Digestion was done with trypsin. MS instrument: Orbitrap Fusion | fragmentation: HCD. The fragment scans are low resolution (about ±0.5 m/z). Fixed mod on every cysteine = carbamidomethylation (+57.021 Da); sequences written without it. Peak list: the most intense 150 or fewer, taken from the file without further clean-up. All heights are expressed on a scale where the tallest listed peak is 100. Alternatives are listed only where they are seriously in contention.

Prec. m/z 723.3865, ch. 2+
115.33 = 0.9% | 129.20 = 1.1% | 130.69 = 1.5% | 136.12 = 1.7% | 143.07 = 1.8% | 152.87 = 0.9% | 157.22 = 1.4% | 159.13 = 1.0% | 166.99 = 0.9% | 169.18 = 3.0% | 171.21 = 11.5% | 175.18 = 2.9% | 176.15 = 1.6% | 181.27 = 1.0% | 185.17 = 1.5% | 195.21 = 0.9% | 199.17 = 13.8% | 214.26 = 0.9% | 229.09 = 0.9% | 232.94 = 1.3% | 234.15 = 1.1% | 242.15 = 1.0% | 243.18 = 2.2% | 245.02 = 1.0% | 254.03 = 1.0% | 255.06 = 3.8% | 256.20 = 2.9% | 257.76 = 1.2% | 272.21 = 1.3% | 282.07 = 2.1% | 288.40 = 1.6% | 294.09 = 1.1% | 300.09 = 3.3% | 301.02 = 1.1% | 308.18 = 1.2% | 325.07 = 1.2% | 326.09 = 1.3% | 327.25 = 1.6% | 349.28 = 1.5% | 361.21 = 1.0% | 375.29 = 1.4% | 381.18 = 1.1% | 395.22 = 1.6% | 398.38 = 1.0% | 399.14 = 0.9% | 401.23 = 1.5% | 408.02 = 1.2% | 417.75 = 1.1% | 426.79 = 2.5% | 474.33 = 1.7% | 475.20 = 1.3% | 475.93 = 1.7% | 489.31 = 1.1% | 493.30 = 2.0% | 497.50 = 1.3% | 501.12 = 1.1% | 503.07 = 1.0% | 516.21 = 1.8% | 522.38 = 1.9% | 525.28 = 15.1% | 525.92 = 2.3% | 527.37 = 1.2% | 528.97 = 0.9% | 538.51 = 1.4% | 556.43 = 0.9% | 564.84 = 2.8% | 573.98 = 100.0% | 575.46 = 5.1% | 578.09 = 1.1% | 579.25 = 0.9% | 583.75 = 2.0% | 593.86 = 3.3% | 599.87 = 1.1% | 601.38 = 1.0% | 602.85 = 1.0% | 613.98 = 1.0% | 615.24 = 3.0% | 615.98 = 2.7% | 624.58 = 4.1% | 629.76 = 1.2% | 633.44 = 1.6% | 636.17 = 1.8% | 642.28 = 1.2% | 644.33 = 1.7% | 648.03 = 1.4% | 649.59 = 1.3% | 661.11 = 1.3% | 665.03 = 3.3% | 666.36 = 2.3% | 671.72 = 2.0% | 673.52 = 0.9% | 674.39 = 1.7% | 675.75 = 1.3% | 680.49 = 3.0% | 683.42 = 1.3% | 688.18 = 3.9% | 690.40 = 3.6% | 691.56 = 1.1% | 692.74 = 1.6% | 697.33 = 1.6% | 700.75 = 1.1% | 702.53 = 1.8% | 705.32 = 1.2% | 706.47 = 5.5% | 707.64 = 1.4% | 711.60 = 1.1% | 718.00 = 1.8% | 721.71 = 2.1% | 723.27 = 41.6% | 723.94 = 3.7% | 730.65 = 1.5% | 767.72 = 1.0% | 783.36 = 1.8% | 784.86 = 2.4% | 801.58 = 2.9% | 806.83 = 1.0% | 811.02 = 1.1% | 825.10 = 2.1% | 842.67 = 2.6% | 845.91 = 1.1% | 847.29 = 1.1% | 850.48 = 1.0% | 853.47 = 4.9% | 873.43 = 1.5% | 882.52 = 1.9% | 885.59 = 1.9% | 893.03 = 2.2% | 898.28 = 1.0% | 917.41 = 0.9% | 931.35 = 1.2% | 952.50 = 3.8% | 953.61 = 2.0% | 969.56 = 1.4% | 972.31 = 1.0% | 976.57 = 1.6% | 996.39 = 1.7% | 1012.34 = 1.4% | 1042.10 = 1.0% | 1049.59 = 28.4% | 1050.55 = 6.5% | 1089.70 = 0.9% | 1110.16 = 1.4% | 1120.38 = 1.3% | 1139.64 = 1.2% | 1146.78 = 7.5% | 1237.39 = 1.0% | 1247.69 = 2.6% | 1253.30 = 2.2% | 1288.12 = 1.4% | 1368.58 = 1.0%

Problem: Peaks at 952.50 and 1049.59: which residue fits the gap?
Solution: Measured gap 97.09 versus residue mass 97.05: a match to proline (P).

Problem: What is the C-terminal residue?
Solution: Arginine [R].

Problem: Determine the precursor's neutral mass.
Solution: 1444.758 Da, obtained as 2 × (m/z − 1.00728).

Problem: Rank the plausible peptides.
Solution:
1. VVTPPVYDTVAER (confidence 99%)

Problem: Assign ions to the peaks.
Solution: 171.21 (a2+) | 175.18 (y1+) | 199.17 (b2+) | 525.28 (y9++) | 564.84 (y10-H2O++) | 573.98 (y10++) | 624.58 (y11++) | 690.40 (y6+) | 691.56 (y6+ 13C) | 952.50 (y8+) | 953.61 (y8+ 13C) | 1049.59 (y9+) | 1050.55 (y9+ 13C) | 1146.78 (y10+) | 1247.69 (y11+)

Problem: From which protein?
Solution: Uncharacterized protein (KEC54_21875, A0AAX3WBV0), residues 43 to 55.

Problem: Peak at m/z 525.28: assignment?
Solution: At m/z 525.28: y9++, corresponding to the last 9 residues (PVYDTVAER), charge 2+.

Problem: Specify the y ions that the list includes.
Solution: y1, y6, y8, y9, y10 and y11.

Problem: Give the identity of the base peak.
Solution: m/z 573.98 corresponds to y10++, i.e. the last 10 residues (PPVYDTVAER), charge 2+.